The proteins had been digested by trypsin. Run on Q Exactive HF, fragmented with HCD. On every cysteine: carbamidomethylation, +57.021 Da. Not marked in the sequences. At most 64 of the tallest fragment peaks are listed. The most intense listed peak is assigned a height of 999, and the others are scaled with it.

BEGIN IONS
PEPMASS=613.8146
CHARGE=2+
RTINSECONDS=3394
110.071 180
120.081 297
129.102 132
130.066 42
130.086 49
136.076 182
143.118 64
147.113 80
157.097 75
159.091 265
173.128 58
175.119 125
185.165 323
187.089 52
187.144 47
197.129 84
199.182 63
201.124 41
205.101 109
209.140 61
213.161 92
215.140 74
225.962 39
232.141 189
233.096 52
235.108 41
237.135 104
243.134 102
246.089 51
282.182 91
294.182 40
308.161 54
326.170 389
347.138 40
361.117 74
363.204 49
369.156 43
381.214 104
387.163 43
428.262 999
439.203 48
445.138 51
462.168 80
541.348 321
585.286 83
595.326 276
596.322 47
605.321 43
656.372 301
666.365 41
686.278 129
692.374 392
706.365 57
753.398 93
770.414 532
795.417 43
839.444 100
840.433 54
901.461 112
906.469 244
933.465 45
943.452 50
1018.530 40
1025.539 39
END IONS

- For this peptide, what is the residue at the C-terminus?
  Arginine, i.e. R.

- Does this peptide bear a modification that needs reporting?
  Reportable modification: yes; cyclisation to pyroglutamate on the N-terminus.

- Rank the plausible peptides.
  (-17.03)-QITMNDLPVGR [99%]

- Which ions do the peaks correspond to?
  y1 at 175.119, y2 at 232.141, y4 at 428.262, y5 at 541.348, y6 at 656.372, y7 at 770.414, y8 at 901.461, b3 at 326.170, b6 at 686.278, y7-NH3 at 753.398, b3-H2O at 308.161, b4-H2O at 439.203, a2 at 197.129, internal VG-CO at 129.102, internal VG at 157.097, internal IT-CO at 187.144, internal TM-CO at 205.101, internal IT at 215.140, internal TM at 233.096, internal MN at 246.089, internal TMN at 347.138, internal MND at 361.117, internal TMND at 462.168

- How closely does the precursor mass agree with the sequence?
  Theory gives m/z 613.8135; the error is then +1.7 ppm.